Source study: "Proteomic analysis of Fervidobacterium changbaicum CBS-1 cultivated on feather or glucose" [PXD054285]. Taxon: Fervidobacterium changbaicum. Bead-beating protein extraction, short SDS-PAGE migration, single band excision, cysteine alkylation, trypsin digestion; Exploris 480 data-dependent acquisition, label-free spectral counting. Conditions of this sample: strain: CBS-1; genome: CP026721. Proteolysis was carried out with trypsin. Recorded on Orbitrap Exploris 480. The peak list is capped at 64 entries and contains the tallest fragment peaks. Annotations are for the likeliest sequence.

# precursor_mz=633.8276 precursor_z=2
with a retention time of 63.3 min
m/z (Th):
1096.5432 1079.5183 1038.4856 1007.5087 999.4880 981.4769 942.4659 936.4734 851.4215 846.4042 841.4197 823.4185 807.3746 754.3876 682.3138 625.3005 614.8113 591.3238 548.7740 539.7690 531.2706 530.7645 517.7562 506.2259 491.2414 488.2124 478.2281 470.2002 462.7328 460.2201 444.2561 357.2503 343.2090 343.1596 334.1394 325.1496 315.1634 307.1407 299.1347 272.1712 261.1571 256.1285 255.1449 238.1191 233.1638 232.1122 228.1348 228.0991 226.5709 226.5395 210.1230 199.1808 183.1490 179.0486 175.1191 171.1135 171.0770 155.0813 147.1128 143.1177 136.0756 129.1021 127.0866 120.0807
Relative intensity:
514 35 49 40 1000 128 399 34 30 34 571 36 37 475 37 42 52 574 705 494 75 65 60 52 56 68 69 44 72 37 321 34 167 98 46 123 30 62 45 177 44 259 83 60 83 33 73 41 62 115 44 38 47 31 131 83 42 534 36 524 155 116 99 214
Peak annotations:
y9 999.4880
y10(2+) 548.7740
y5 591.3238
y7 841.4197
int(PG) 155.0813
a2 143.1177
y10 1096.5432
y10-18(2+) 539.7690
y6 754.3876
y8 942.4659
y4 444.2561
int(PGT) 256.1285
imm(F) 120.0807
y2 272.1712
y3 343.2090
imm(Y) 136.0756
y1 175.1191
y9-18 981.4769
int(PG-28) 127.0866
int(PGTS) 343.1596
b2 171.1135
y2-17 255.1449
y8-18(2+) 462.7328
int(PGT-18) 238.1191
y9-18(2+) 491.2414
int(PGTSY) 506.2259
y10-17 1079.5183
Proposed peptide: GIPGTSYFTAPR
Confidence in the match: 99%
Precursor mass error: +0.2 ppm
Explained intensity: 80%
Backbone bonds with an ion: 10 of 11
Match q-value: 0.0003
From protein: Ig-like domain (Group 3) (CBS1_04245, A0ABX5QRR5)
Protein positions: 268-279
Species: Fervidobacterium changbaicum
Residues the ladder does not order: G1-I2